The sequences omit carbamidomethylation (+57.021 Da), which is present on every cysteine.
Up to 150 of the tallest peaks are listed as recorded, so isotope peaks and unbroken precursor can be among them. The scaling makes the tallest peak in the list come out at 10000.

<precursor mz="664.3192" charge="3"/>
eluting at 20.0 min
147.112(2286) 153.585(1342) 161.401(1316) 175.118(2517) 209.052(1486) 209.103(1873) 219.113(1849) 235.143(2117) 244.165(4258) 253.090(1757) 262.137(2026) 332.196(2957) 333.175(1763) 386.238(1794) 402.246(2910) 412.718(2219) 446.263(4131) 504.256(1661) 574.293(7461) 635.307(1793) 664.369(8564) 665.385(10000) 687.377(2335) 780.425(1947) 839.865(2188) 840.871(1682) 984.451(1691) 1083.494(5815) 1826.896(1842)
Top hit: LKAHDEQNACHIGDQVR
Certainty: 90%
Elemental formula: C81H131N29O28S; Calculated mass: 1989.9439 Da; Error: -4.1 ppm; Backbone bonds with an ion: 7 of 16; Protein match: Small ribosomal subunit protein uS17 (rpsQ, A0A0K2G9L5); Residues: 46-62; Measured neutral mass: 1989.936 Da; Stretches of unproven order: L1-A3, H4-A9, G13-D14, Q15-V16
Annotated peaks:
  175.118 y1 +R
  402.246 y3 +QV
  574.293 y5 +GD
  687.377 y6 +I
  412.718 y7 2+ +H
  984.451 y8 +C
  839.865 y14 2+
  504.256 b9 2+

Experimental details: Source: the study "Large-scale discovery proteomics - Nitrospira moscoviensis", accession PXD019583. The origin of the sample is Nitrospira moscoviensis. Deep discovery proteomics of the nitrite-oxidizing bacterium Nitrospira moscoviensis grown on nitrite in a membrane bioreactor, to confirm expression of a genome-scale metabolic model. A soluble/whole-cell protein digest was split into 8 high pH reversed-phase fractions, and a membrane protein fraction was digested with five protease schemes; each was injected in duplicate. Experimental condition: run type: fraction series; strain: M-1; genome: NZ_CP011801.1; material: cells; medium: NOB mineral salts medium with nitrite; setting: membrane bioreactor, steady state; extract: soluble protein fraction, high pH reversed-phase fractionated; fraction: high pH fraction 3. Proteolysis: trypsin. The data come from Q Exactive.